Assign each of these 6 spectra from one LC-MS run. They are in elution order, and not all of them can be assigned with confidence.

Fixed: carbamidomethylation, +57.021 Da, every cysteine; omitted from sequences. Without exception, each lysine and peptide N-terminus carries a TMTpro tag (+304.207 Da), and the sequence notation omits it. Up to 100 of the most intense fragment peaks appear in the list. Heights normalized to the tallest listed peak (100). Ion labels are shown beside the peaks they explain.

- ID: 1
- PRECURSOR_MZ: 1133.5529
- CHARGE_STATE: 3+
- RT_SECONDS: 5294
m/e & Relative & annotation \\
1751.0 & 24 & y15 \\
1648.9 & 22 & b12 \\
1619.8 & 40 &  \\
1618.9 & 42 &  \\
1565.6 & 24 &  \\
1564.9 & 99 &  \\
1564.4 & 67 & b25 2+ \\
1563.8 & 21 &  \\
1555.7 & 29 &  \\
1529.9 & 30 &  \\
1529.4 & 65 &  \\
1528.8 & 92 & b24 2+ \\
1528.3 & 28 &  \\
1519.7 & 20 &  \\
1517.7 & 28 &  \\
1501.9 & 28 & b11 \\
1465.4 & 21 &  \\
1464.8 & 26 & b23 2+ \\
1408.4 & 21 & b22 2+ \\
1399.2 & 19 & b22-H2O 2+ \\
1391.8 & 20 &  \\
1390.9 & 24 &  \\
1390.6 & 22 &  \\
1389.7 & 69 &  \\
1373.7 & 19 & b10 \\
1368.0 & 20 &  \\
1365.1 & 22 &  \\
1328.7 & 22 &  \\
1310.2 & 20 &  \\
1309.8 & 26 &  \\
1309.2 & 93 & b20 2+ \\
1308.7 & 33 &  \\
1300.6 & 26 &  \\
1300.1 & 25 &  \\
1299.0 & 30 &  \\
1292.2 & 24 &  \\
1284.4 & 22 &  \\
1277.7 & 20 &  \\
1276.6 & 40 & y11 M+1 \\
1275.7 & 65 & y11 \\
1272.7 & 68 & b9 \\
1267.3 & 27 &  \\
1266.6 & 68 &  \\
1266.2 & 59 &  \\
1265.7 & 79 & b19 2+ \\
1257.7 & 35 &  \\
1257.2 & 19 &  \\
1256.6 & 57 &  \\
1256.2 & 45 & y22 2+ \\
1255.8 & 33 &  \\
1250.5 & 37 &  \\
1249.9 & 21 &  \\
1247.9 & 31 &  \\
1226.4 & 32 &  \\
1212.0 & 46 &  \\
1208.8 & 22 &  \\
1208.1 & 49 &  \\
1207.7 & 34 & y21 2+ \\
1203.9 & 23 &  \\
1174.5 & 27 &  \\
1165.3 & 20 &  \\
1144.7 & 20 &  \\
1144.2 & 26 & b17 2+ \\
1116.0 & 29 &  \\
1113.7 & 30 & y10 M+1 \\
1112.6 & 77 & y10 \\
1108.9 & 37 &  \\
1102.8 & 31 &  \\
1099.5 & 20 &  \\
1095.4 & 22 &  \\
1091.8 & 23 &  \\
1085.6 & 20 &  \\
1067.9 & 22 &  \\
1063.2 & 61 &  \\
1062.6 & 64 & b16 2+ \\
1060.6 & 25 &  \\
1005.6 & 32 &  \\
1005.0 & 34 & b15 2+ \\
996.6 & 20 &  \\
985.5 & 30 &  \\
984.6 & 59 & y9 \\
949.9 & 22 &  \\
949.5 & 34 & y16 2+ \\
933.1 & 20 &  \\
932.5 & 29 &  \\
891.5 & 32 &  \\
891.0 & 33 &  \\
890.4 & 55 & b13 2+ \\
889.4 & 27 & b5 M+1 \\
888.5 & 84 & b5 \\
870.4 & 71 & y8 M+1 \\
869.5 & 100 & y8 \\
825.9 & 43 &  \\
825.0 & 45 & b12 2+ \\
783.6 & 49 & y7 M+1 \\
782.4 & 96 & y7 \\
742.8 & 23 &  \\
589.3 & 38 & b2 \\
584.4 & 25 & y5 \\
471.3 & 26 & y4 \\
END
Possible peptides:
#1 FHLGEPEASTQFMTQN(deam)YQDSPTLQAPR, 0.60
#2 FHLGEPEASTQFMTQ(deam)NYQDSPTLQAPR, 0.25
#3 another sequence or form, 0.15
Precursor neutral mass: 3397.637 Da

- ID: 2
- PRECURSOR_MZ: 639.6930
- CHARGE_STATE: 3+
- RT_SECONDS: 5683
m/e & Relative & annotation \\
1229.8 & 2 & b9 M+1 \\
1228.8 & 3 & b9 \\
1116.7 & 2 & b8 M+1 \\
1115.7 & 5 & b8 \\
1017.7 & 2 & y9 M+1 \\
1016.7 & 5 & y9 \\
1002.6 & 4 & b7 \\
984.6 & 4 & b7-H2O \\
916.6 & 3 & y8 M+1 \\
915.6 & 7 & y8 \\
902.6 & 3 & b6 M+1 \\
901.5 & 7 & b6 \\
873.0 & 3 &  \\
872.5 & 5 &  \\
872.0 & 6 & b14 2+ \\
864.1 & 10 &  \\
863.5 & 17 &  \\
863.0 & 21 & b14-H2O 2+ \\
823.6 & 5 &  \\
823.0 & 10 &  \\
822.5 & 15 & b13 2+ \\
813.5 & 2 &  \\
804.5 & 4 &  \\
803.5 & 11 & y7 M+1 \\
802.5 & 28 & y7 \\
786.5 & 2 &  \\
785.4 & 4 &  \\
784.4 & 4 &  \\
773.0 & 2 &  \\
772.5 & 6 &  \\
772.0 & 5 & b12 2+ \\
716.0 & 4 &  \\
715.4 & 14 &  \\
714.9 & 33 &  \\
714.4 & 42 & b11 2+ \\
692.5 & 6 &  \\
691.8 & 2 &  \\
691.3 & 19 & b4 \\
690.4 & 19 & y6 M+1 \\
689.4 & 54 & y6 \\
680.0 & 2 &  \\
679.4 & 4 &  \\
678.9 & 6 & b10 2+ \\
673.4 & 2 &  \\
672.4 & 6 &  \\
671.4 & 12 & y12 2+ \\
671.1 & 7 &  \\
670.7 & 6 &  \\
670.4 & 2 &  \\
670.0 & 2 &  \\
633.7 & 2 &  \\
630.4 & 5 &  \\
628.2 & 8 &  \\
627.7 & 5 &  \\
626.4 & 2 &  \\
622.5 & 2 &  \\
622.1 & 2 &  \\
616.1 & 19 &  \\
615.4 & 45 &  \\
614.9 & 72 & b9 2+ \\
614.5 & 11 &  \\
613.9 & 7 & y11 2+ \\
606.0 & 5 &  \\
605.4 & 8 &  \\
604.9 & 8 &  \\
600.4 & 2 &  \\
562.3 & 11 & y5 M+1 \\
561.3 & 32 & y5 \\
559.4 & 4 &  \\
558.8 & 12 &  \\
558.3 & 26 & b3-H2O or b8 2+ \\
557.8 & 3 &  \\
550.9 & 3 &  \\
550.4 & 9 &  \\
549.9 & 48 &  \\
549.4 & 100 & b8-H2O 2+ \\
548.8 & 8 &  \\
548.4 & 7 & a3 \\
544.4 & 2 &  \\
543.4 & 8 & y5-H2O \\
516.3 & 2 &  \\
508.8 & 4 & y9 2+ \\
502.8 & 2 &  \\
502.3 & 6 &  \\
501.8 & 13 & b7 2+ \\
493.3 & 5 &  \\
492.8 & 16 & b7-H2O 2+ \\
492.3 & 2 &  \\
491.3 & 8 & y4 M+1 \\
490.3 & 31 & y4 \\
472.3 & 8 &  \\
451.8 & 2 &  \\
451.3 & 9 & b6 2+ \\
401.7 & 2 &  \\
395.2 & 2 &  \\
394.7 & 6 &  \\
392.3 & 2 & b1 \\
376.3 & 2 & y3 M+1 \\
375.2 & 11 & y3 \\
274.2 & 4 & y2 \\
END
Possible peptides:
#1 SPSDPLTLLQADTVR, 0.99
Molecular formula: C77[13C]7H142N20[15N]2O28; Monoisotopic mass: 1916.0539 Da; Precursor neutral mass: 1916.057 Da; Cleavage: one end was not made by the enzyme

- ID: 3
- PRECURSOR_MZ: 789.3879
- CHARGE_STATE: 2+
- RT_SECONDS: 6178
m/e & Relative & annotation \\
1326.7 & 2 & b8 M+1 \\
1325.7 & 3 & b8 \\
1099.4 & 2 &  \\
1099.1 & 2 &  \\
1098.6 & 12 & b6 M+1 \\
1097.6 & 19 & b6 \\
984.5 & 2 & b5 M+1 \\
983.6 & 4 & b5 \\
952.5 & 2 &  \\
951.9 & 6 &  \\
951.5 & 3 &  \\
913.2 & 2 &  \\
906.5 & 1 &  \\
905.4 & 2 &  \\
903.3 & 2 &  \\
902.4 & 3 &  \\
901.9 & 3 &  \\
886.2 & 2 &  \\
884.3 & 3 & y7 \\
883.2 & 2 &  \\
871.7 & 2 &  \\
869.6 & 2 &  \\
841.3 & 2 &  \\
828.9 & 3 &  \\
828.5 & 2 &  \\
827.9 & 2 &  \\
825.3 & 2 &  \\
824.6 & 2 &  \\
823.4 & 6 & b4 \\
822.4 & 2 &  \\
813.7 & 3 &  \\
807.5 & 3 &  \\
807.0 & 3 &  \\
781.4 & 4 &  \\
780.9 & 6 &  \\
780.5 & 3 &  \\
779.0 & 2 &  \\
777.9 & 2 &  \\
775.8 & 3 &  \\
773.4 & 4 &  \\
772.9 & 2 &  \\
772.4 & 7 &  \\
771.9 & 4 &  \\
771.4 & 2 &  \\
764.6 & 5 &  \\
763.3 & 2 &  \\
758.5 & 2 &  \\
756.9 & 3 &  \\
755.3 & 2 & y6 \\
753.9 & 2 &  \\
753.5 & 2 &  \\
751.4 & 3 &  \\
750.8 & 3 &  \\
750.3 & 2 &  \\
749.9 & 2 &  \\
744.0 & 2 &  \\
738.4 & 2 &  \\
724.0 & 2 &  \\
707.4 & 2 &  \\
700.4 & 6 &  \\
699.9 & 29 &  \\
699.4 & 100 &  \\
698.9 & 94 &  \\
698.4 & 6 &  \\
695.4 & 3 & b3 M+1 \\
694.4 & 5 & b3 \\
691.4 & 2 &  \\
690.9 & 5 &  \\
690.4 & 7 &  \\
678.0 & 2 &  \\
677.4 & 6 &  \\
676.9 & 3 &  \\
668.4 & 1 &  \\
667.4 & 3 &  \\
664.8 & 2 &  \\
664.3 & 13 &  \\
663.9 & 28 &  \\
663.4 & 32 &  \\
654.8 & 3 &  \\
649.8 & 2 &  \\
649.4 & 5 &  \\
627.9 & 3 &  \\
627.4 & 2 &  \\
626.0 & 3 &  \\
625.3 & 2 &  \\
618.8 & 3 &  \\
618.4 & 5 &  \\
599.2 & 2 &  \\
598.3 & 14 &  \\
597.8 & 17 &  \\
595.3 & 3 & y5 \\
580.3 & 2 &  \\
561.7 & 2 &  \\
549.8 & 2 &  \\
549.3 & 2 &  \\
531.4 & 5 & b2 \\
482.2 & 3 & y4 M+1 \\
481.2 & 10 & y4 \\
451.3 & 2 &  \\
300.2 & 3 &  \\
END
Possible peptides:
#1 LLYECNPMAY, 0.90
Molecular formula: C65[13C]7H109N13[15N]2O20S2; Monoisotopic mass: 1576.7590 Da; Precursor neutral mass: 1576.761 Da; Cleavage: one end was not made by the enzyme

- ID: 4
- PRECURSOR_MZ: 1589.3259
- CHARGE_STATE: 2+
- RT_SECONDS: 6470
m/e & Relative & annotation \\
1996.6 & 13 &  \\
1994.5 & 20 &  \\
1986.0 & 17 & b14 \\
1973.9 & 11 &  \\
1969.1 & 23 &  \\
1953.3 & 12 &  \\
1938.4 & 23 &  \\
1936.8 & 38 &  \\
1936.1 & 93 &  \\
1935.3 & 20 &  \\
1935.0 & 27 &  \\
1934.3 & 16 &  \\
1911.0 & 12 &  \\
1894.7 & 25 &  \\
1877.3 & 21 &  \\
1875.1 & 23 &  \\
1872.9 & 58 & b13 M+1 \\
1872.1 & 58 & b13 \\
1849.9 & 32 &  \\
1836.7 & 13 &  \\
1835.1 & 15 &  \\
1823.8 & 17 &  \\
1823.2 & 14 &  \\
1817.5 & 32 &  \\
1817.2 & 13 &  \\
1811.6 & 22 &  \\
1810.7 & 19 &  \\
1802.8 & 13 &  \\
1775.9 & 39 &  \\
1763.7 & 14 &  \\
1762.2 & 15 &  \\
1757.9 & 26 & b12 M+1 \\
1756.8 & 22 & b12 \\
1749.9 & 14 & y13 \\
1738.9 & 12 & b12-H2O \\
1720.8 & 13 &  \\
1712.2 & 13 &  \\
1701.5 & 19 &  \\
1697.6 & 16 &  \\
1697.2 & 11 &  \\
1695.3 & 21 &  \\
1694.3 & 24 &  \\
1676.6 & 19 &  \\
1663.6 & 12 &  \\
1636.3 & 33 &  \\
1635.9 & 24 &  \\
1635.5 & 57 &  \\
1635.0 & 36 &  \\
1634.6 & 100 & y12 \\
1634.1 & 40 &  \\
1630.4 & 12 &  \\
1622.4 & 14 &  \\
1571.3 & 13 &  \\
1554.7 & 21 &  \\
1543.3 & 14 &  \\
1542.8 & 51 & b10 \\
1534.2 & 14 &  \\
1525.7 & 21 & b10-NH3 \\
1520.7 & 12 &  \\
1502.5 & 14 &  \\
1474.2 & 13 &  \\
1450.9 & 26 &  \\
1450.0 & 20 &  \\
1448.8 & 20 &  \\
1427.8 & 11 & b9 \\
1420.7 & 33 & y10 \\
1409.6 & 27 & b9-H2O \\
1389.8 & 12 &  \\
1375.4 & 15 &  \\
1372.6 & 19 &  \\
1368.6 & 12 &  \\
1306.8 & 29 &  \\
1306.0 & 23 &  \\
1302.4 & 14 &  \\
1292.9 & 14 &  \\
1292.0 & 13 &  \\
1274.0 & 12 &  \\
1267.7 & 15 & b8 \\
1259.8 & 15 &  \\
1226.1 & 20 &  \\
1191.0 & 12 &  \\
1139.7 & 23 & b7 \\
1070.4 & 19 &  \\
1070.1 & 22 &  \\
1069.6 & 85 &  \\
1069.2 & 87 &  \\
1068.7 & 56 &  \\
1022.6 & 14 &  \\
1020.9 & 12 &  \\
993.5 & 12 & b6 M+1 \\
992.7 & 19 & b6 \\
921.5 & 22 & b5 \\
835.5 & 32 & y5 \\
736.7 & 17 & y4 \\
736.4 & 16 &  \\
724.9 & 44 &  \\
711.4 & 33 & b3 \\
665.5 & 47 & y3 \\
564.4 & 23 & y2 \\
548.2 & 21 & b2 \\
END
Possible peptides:
#1 ENYPLAFQCDTLDNNEIVATIK at M+1, 0.99
Molecular formula: C128[13C]14H224N30[15N]4O45S; Monoisotopic mass: 3175.6357 Da; Precursor neutral mass: 3176.637 Da (M+1 peak)

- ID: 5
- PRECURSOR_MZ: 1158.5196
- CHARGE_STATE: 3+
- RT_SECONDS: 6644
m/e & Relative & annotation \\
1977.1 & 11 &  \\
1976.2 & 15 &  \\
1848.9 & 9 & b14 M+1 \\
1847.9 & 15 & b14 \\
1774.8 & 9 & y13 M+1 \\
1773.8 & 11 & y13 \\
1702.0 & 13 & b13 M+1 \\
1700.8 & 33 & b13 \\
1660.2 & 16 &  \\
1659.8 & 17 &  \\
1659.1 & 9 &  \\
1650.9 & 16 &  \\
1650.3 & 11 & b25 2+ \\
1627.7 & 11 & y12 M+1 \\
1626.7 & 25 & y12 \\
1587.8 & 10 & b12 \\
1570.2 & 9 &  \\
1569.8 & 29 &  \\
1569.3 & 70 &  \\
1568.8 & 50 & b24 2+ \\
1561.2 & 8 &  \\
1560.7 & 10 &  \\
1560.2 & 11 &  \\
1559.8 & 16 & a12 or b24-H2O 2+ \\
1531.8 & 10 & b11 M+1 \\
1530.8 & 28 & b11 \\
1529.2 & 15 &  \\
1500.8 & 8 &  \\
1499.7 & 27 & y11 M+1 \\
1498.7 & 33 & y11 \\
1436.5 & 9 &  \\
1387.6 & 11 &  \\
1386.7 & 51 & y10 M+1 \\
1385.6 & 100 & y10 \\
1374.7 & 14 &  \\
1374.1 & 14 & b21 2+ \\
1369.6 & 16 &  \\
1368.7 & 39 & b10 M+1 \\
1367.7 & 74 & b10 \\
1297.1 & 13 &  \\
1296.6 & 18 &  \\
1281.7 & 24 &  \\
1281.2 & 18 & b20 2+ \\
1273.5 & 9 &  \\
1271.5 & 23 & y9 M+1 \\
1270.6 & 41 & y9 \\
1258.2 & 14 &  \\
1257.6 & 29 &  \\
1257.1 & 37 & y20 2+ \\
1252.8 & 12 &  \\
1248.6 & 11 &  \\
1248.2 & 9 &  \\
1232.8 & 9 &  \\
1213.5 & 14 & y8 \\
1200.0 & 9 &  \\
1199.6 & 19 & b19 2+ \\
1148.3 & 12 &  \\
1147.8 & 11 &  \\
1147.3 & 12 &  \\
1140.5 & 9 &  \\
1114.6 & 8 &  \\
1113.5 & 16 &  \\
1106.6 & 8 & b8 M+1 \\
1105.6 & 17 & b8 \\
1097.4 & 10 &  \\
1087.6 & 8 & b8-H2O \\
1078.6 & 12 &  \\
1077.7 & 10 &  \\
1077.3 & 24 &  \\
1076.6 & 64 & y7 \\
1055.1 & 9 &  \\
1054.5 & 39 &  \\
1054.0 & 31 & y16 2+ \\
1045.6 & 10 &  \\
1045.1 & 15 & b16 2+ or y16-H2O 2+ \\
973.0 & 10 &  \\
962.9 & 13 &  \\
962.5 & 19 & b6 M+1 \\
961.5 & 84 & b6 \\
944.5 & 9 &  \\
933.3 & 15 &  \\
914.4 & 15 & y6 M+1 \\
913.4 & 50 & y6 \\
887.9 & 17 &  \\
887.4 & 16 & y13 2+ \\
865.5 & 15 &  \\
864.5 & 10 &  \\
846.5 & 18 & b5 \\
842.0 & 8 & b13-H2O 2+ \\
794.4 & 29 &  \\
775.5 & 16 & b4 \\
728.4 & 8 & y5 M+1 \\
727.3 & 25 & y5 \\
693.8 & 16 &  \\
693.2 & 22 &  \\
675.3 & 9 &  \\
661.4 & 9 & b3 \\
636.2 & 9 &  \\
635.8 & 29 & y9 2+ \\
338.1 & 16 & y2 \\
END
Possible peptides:
#1 INENADGSFDYGLFQIN(deam)GHYWCNDYR, 0.95
Molecular formula: C149[13C]7H214N38[15N]2O49S; Monoisotopic mass: 3472.5380 Da; Precursor neutral mass: 3472.537 Da

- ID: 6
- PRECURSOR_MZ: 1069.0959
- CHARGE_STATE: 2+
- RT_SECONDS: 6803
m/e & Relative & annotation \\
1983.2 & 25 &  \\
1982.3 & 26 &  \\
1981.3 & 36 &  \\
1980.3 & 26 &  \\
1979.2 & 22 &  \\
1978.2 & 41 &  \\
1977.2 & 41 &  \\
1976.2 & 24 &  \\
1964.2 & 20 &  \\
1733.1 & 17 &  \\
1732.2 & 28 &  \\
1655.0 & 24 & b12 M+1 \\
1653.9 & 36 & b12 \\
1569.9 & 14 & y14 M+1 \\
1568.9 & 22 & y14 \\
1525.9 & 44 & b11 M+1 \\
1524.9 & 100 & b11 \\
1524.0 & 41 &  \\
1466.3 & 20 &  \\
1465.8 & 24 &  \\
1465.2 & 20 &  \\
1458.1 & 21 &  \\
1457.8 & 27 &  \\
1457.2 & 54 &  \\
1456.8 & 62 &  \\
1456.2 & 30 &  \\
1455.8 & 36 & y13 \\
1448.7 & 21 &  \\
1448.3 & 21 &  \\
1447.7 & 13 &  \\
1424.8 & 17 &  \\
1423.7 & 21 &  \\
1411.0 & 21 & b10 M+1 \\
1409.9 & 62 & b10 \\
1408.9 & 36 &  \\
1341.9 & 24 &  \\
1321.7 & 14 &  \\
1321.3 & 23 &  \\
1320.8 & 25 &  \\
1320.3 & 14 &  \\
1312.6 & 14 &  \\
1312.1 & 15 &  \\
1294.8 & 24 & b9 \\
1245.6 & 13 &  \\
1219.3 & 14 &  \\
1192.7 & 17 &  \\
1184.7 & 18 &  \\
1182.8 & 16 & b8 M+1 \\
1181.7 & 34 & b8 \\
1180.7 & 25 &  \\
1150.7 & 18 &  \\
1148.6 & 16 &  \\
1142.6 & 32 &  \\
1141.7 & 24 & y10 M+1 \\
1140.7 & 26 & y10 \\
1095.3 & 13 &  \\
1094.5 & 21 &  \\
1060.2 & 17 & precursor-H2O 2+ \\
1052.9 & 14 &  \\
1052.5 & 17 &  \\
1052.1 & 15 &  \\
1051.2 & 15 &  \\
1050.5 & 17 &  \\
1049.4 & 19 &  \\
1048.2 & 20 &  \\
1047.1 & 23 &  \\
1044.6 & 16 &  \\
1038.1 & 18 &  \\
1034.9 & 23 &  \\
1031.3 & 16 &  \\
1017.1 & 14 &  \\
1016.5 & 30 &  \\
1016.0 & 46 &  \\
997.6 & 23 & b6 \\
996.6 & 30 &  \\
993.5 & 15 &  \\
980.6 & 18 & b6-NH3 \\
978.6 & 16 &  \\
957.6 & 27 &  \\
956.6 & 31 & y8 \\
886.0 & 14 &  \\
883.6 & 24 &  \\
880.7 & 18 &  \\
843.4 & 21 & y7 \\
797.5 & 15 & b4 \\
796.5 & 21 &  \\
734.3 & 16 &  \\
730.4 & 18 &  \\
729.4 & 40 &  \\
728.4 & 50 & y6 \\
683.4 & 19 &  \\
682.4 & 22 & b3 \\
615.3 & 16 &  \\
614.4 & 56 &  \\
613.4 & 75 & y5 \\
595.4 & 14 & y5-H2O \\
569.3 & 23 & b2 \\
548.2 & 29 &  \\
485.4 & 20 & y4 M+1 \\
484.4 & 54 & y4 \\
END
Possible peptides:
#1 TYIN(deam)SLAILDDEPVIR, 0.65
#2 another sequence or form, 0.35
Precursor neutral mass: 2136.177 Da

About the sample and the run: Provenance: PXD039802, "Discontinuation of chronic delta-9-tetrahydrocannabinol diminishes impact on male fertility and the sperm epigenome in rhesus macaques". Organism(s): Macaca mulatta. Recorded for this sample: run type: fraction series; material: seminal fluid; mixed conditions: pre-THC, moderate THC, heavy THC and post-discontinuation samples plus pooled reference. The protein sample was treated with trypsin for digestion. Recorded on Orbitrap Fusion. Fragment m/z values are accurate only to about 0.5.